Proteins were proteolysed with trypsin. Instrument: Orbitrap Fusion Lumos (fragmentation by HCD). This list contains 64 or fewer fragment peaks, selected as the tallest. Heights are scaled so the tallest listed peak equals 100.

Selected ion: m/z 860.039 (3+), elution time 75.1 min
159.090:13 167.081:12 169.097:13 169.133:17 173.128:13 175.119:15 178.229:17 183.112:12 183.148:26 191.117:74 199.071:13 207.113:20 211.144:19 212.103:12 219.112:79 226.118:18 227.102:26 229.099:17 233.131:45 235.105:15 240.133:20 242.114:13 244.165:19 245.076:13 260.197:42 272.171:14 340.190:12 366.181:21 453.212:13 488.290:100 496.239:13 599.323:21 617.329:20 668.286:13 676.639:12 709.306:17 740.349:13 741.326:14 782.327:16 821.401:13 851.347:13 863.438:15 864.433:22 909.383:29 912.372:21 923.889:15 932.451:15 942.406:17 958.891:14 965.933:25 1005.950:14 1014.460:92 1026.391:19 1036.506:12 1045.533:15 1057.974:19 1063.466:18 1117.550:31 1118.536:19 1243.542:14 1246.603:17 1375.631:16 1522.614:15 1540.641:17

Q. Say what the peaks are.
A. 183.148 is internal-PL-CO | 191.117 is a2+ | 207.113 is internal-FS-CO | 211.144 is internal-PL | 219.112 is b2+ | 227.102 is internal-EP | 229.099 is internal-PM | 235.105 is internal-FS | 245.076 is internal-ED | 260.197 is y2+ | 366.181 is b3+ | 453.212 is b4+ | 488.290 is y4+ | 599.323 is y5-H2O+ | 617.329 is y5+ | 909.383 is y15-H3PO4++ | 965.933 is y16-H3PO4++ | 1014.460 is y17-H3PO4++ | 1057.974 is y18-H3PO4++ | 1117.550 is y9+ | 1246.603 is y10+ | 1375.631 is y11+

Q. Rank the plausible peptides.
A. FAFSPLS(ph)EEDEEDEQKEPMLK [firm]